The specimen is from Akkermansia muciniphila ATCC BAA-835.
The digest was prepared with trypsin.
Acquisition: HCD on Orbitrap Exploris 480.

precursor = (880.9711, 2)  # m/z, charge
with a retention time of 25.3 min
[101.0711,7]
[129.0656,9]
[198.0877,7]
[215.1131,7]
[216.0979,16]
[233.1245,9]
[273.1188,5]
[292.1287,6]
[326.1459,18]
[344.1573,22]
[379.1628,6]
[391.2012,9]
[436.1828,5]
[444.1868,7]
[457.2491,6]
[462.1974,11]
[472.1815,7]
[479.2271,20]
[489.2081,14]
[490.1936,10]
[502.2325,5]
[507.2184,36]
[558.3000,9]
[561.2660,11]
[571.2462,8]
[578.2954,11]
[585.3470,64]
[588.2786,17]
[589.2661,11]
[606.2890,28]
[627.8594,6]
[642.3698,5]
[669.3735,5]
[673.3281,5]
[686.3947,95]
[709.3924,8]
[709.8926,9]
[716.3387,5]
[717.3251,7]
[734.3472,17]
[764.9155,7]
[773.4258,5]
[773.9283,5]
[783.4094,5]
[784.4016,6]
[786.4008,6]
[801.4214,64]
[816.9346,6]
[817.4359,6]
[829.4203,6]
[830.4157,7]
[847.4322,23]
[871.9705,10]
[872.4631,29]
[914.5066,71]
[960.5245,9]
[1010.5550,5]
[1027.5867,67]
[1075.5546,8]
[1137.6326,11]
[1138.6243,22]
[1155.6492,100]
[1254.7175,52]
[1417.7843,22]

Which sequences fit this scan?
AGSQYVQLLDTPANRK, firm

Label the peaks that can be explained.
585.35 → y5
686.39 → y6
801.42 → y7
914.51 → y8
1027.59 → y9
1155.65 → y10
1254.72 → y11
627.86 → y11(2+)
1417.78 → y12
709.39 → y12(2+)
773.43 → y13(2+)
816.93 → y14(2+)
129.07 → b2
216.10 → b3
344.16 → b4
507.22 → b5
606.29 → b6
734.35 → b7
847.43 → b8
960.52 → b9
1075.55 → b10
669.37 → y6-NH3
783.41 → y7-H2O
784.40 → y7-NH3
1010.56 → y9-NH3
1137.63 → y10-H2O
1138.62 → y10-NH3
764.92 → y13-NH3(2+)
198.09 → b3-H2O
326.15 → b4-H2O
489.21 → b5-H2O
490.19 → b5-NH3
588.28 → b6-H2O
589.27 → b6-NH3
716.34 → b7-H2O
717.33 → b7-NH3
829.42 → b8-H2O
101.07 → a2
479.23 → a5
578.30 → a6
871.97 → p-H2O(2+)
872.46 → p-NH3(2+)
273.12 → internal GSQ
292.13 → internal QY
379.16 → internal SQY
436.18 → internal GSQY
709.89 → y12(2+) M+1
773.93 → y13(2+) M+1
817.44 → y14(2+) M+1

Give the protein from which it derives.
Tetratricopeptide TPR_2 repeat protein (Amuc_0544, B2UP12), residues 1015 to 1030.

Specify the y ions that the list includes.
y5, y6, y7, y8, y9, y10, y11, y12, y13 and y14.

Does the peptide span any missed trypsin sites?
Number missed: 1, directly after R15.

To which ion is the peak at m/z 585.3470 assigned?
It is y5 at m/z 585.3470: the last 5 residues (PANRK), charge 1+.